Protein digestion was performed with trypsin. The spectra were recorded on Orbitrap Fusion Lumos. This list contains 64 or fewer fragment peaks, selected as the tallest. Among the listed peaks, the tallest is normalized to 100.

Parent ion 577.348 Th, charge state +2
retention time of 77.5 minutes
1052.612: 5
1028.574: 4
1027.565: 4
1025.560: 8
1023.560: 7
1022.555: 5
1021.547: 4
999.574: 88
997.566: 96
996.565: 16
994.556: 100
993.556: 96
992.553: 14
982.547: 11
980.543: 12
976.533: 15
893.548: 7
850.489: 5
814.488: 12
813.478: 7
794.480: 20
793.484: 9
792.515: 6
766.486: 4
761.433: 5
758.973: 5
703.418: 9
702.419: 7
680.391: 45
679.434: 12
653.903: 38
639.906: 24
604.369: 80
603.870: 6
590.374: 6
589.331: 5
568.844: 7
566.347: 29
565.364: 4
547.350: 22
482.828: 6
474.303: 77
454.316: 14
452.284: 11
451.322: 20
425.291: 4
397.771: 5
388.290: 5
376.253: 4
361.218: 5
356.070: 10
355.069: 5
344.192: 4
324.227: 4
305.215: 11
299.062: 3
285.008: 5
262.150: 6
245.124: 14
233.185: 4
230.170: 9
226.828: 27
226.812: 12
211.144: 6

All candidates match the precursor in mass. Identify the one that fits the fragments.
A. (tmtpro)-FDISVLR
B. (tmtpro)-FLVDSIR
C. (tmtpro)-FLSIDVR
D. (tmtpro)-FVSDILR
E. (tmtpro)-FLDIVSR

Result: E, (tmtpro)-FLDIVSR. b and y ions matched: 4 for A, 4 for B, 4 for C, 2 for D and 9 for E.

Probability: 0.99
Peak identities: 245.124 y2-NH3 | 262.150 y2 | 305.215 intact tag | 344.192 y3-NH3 | 361.218 y3 | 452.284 b1 | 474.303 y4 | 547.350 b2-H2O | 565.364 b2 | 568.844 parent-NH3^2+ | 589.331 y5 | 680.391 b3 | 702.419 y6 | 793.484 b4